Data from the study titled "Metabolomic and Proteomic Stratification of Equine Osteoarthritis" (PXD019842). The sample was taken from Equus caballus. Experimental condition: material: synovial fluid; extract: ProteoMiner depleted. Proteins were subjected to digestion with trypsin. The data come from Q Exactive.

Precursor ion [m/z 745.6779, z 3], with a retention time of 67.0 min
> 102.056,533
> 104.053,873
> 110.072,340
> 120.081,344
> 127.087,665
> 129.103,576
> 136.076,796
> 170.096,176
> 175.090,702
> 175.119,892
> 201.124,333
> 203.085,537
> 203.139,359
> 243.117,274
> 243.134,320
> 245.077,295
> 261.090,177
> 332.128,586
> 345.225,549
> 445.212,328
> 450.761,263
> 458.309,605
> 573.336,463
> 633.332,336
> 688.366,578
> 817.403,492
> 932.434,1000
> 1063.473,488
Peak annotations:
932.43: y8
175.12: y1
104.05: imm. M
175.09: a2
458.31: y4
332.13: b3
688.37: y6
345.23: y3
203.09: b2
102.06: imm. E
817.40: y7
1063.47: y9
573.34: y5
445.21: b4
243.13: int. EL
245.08: int. ED
261.09: int. ME
Suggested sequence: AMELLQEEDLMDEDDIAVR
ID confidence: confident, 99%
Close rivals: n/a
Modified residues: none
Calculated monoisotopic mass: 2234.0083 Da
Mass error: +1.6 ppm
Backbone bonds with an ion: 11 of 18
Taxon: Equus caballus
Neutral mass: 2234.012 Da
Order taken from the database: A1-M2, L5-L10, A17-V18